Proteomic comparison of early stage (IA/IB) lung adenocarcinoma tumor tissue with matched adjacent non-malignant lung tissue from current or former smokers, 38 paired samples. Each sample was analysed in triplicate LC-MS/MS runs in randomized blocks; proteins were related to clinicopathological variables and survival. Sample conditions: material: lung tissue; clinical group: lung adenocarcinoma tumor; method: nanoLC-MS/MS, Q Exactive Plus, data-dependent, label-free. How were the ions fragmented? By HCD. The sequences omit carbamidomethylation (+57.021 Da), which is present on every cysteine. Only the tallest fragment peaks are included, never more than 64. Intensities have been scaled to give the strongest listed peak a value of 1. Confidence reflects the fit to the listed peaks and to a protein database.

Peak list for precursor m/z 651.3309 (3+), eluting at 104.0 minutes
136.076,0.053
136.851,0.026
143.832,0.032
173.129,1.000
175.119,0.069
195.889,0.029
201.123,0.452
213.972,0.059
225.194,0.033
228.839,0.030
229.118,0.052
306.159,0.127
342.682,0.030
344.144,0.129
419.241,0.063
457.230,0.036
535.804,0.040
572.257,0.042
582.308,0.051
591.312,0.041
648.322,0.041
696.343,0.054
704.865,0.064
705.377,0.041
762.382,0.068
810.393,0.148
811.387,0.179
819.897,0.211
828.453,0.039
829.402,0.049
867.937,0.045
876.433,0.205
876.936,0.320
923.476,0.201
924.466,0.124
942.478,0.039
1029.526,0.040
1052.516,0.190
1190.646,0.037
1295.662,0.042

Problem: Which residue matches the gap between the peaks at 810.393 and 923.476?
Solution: Taking the difference yields 113.083, in agreement with leucine or isoleucine (L/I), residue mass 113.084.

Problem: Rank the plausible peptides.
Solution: SLLDDLDKELNNYIMR, secure, 99%

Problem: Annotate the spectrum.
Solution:
- immonium Y, 136.076
- a2, 173.129
- y1, 175.119
- b2, 201.123
- LD internal, 229.118
- y2, 306.159
- LDD internal, 344.144
- y3, 419.241
- LLDD internal, 457.230
- y4, 582.308
- y10++, 648.322
- y5, 696.343
- y11++, 704.865
- y12++, 762.382
- y6, 810.393
- y13-NH3++, 811.387
- y13++, 819.897
- y14-NH3++, 867.937
- y14++, 876.433
- y14++ isotope, 876.936
- y7, 923.476
- y15-NH3++, 924.466
- b9, 1029.526
- y8, 1052.516
- y10, 1295.662

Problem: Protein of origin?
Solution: Nucleolar protein 58 (NOP58, Q9Y2X3), residues 167 to 182.

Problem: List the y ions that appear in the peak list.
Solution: y1, y2, y3, y4, y5, y6, y7, y8, y10, y11, y12, y13 and y14.

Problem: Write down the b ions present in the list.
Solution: b2 and b9.